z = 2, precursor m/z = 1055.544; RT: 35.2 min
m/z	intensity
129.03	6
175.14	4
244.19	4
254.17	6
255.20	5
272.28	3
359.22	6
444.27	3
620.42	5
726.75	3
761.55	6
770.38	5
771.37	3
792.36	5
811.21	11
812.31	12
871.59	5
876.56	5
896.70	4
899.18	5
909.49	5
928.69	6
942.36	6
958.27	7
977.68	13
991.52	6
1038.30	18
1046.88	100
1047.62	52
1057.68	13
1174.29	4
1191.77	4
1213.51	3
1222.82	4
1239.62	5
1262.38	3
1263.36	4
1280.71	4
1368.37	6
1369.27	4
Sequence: RPGQSFHVNSEVNSVLSPR, probability 0.99
PTMs: none
Elemental formula: C90H144N30O29
Theoretical neutral mass: 2109.0715 Da
Cleavages seen: 7 of 18
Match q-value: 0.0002
Organism: Homo sapiens
Order not fixed by the main ion series: P2-V8, N9-E11, V12-S14, V15-L16
What each peak is:
129.03 → a(1)
175.14 → y(1)
272.28 → y(2)
359.22 → y(3)
770.38 → b(14)²⁺
792.36 → b(7)-H2O
871.59 → y(8)
909.49 → b(8)
977.68 → y(18)²⁺
1046.88 → parent-H2O²⁺
1239.62 → b(11)

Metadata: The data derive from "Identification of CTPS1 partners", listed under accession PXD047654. In terms of species, the sample is from Homo sapiens. Conditions of this sample: strain: HEK293T; material: cells; extract: GFP-Trap immunoprecipitate, on-bead tryptic digest. Proteins were subjected to digestion with trypsin. Spectra were recorded on Orbitrap Fusion using HCD fragmentation. Fragment m/z values are accurate only to about 0.5.